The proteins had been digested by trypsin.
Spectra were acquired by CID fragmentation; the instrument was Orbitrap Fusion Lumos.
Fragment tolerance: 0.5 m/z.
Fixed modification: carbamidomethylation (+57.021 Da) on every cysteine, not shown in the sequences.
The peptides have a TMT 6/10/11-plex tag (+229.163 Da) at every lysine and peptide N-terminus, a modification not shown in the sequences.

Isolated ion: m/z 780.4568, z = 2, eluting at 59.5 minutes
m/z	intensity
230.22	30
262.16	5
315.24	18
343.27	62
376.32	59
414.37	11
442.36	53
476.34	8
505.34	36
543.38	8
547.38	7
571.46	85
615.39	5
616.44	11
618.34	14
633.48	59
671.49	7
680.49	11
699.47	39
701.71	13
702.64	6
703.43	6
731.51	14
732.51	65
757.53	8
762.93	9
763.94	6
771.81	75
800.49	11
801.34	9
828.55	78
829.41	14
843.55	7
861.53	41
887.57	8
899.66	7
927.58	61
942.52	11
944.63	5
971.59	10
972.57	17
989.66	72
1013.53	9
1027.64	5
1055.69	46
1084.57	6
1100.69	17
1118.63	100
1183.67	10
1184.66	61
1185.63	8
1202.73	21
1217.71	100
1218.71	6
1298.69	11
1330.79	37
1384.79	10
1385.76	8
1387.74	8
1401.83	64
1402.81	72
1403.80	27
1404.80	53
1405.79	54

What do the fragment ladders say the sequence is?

Since the precursor at m/z 780.4568 has charge 2+, its neutral mass is 1558.899 Da.

Here is the y series, read from the C-terminus and starting from water plus a proton (19.018):
y1 376.32: +357.30 = K(+229.16)
y2 505.34: +129.02 = E
y3 633.48: +128.14 = Q
y4 732.51: +99.03 = V
y5 861.53: +129.02 = E
y6 989.66: +128.13 = Q
y7 1118.63: +128.97 = E
y8 1217.71: +99.08 = V
From the last y ion up to MH+: 342.20 = L/I with the terminal +229.16

Stepping through the b ions from the N-terminus, beginning from a proton (1.007):
b1 343.27: +342.26 = L/I with the terminal +229.16
b2 442.36: +99.09 = V
b3 571.46: +129.10 = E
b4 699.47: +128.01 = Q
b5 828.55: +129.08 = E
b6 927.58: +99.03 = V
b7 1055.69: +128.11 = Q
b8 1184.66: +128.97 = E
Between the last b ion and the whole peptide (MH+ - H2O): 357.24 = K(+229.16)

The match is the peptide LVEQEVQEK. Its calculated mass is 1558.897 Da. The masses do not tell L from I, so that choice is not read from the ladders.

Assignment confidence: 99%
Fragment ions: 1118.63 is y7, 1217.71 is y8, 571.46 is b3, 828.55 is b5, 771.81 is parent-H2O++, 989.66 is y6, 732.51 is y4, 343.27 is b1, 1184.66 is b8, 927.58 is b6, 376.32 is y1, 633.48 is y3, 442.36 is b2, 1055.69 is b7, 861.53 is y5, 699.47 is b4, 505.34 is y2, 315.24 is a1, 1100.69 is y7-H2O, 972.57 is y6-NH3, 829.41 is b5 13C, 800.49 is a5, 616.44 is y3-NH3, 414.37 is a2, 971.59 is y6-H2O, 543.38 is a3, 1185.63 is b8 13C, 899.66 is a6, 843.55 is y5-H2O, 671.49 is a4, 1218.71 is y8 13C, 1027.64 is a7, 615.39 is y3-H2O